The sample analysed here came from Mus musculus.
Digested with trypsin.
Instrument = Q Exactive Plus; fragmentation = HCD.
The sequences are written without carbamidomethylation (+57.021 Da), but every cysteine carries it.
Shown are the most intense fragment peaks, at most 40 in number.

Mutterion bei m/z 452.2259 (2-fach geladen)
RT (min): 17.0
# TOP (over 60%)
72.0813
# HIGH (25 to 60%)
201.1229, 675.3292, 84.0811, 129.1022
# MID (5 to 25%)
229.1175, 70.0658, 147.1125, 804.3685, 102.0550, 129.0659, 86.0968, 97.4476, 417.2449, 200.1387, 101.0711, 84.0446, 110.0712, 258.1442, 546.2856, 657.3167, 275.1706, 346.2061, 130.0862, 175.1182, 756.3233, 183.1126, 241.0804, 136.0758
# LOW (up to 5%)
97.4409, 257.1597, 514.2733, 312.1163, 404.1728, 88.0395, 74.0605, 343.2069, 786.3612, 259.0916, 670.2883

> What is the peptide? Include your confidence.
VEEEAAQK, confident

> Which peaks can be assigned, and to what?
72.0813,immonium V
201.1229,a2+
675.3292,y6+
84.0811,immonium K-NH3
129.1022,y1-H2O+
229.1175,b2+
147.1125,y1+
804.3685,y7+
102.0550,immonium E
417.2449,y4+
101.0711,immonium Q
84.0446,immonium E-H2O
258.1442,y2-NH3+
546.2856,y5+
657.3167,y6-H2O+
275.1706,y2+
346.2061,y3+
130.0862,y1-NH3+
241.0804,int. EE-H2O
257.1597,y2-H2O+
786.3612,y7-H2O+
259.0916,int. EE

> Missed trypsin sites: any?
There are none.